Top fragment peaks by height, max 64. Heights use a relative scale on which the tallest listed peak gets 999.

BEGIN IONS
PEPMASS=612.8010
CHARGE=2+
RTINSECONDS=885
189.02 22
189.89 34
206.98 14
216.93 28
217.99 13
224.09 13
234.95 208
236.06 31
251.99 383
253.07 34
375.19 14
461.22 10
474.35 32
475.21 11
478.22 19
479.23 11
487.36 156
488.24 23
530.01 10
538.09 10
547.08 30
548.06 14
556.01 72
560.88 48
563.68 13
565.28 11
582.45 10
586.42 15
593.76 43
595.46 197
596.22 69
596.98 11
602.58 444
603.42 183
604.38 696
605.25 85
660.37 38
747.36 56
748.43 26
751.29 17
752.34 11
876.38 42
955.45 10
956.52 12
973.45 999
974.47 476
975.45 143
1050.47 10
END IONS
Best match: NHPESGEVTVR
Estimated probability: 0.99
PTMs: none
Formula: C50H81N17O19
Calculated mass: 1223.5895 Da
Intensity explained: 52%
Measured neutral mass: 1223.587 Da
Stretches of unproven order: G6-E7, T9-V10
Interpreted peaks:
* 973.45 = y9
* 974.47 = y9 M+1
* 251.99 = b2
* 234.95 = b2-NH3
* 487.36 = y9++
* 556.01 = y10++
* 747.36 = y7
* 876.38 = y8
* 660.37 = y6
* 474.35 = y4
* 748.43 = y7 M+1
* 751.29 = b7
* 375.19 = y3
* 475.21 = y4 M+1
* 1050.47 = b10

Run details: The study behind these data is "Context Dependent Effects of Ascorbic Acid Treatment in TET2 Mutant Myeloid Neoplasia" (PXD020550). Species: Homo sapiens. Proteins were digested with trypsin. Acquired on LTQ Orbitrap Elite with CID. MS2 resolution: low (0.5 m/z tolerance).